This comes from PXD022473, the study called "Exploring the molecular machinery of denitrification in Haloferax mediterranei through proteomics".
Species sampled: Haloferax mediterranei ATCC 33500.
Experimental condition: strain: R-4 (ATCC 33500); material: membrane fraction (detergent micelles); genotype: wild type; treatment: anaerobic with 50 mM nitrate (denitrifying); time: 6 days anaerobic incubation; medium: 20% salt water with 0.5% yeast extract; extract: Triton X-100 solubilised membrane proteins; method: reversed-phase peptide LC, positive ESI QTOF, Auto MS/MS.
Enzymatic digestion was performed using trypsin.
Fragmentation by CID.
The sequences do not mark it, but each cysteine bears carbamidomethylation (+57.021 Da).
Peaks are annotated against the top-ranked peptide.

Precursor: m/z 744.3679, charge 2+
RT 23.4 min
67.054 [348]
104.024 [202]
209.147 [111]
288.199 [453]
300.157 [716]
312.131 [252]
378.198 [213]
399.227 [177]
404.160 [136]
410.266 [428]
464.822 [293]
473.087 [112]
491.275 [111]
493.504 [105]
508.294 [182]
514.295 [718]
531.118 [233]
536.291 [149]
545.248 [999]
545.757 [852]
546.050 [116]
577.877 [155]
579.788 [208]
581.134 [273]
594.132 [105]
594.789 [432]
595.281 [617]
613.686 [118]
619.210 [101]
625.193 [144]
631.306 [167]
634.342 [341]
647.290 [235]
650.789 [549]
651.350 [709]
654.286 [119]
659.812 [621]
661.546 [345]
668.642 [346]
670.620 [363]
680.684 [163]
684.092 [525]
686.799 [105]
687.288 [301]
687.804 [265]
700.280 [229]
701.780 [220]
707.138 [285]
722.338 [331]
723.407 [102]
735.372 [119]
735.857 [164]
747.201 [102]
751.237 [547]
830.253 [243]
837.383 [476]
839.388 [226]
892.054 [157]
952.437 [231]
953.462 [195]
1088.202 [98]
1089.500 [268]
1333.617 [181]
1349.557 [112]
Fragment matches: 288.199 = y2, 300.157 = b3, 399.227 = b4, 514.295 = y4, 536.291 = b5, 545.248 = y9 2+, 594.789 = y10 2+, 634.342 = y5-NH3, 650.789 = y11-NH3 2+, 651.350 = y5, 722.338 = b7, 735.372 = precursor-H2O 2+, 735.857 = precursor-NH3 2+, 837.383 = b8, 952.437 = y8, 1089.500 = y9
Best hit: VAEVHGEDHPELR (99%)
Theoretical neutral mass: 1486.7165 Da; Error: +3.2 ppm; Cleavages seen: 7 of 12; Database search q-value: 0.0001; Neutral mass: 1486.721 Da